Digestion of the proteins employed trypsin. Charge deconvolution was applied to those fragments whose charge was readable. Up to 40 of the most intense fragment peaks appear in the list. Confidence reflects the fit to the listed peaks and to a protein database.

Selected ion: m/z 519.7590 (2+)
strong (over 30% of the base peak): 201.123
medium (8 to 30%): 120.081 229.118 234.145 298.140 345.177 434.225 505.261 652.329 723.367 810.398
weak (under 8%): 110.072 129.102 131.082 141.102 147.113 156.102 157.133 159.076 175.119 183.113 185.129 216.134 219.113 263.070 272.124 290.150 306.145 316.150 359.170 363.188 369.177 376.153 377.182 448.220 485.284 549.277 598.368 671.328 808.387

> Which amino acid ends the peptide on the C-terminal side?
Residue: lysine (K).

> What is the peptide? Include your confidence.
DLSAFAAESK
Confidence in the match: 99%

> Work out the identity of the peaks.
{"y1 +K": 147.113, "y2 +S": 234.145, "y3 +E": 363.188, "y4 +A": 434.225, "y5 +A": 505.261, "y6 +F": 652.329, "y7 +A": 723.367, "y8 +S": 810.398, "b2 +DL": 229.118, "b3 +S": 316.150, "y1-H2O": 129.102, "y2-H2O": 216.134, "y3-H2O": 345.177, "b3-H2O": 298.140, "b4-H2O": 369.177, "a2": 201.123, "internal-SA-CO": 131.082, "internal-SA": 159.076, "internal-AF": 219.113, "internal-AAE": 272.124, "internal-AFA": 290.150, "internal-SAF": 306.145, "internal-SAFA": 377.182, "imm. F": 120.081}

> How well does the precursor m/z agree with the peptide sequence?
The error is +0.5 ppm, given a calculated m/z of 519.7587.

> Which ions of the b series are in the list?
b2 and b3.

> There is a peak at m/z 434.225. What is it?
The ion observed at m/z 434.225 is y4. It represents the last 4 residues (AESK), charge 1+.